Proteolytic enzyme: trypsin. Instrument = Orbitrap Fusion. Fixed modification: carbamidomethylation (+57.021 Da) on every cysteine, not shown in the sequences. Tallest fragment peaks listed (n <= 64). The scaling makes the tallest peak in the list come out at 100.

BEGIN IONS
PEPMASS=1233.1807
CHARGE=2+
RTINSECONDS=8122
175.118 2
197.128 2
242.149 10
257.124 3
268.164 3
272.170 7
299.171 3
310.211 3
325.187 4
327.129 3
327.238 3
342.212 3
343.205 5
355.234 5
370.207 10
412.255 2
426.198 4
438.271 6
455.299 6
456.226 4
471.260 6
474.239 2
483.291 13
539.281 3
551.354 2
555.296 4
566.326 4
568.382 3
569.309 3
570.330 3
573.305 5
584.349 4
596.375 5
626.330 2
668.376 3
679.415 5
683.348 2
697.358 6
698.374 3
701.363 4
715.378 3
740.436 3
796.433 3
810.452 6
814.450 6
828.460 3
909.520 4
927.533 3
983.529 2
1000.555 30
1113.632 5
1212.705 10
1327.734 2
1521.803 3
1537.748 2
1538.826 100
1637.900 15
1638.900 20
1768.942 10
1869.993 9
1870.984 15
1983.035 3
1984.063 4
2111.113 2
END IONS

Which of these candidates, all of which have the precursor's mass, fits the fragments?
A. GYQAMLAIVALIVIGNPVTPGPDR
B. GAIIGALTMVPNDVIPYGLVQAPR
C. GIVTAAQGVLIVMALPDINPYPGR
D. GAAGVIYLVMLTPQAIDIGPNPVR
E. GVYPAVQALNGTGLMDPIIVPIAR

Option B, GAIIGALTMVPNDVIPYGLVQAPR.

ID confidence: 0.99
Peak assignments: 175.12 [y1] | 197.13 [int(VP)] | 242.15 [b3] | 272.17 [y2] | 299.17 [int(VQA)] | 310.21 [int(VIP)] | 327.13 [int(PND)] | 327.24 [a4] | 343.21 [y3] | 355.23 [b4] | 412.26 [b5] | 426.20 [int(VPND)] | 455.30 [a6] | 471.26 [y4] | 483.29 [b6] | 539.28 [int(PNDVI)] | 568.38 [a7] | 570.33 [y5] | 596.38 [b7] | 679.42 [b8-H2O] | 740.44 [y7] | 810.45 [b9-H2O] | 828.46 [b9] | 909.52 [b10-H2O] | 927.53 [b10] | 983.53 [y9-NH3] | 1000.56 [y9] | 1113.63 [y10] | 1212.71 [y11] | 1327.73 [y12] | 1521.80 [y14-NH3] | 1538.83 [y14] | 1637.90 [y15] | 1638.90 [y15 M+1] | 1768.94 [y16] | 1869.99 [y17] | 1870.98 [y17 M+1] | 1983.04 [y18] | 2111.11 [y20]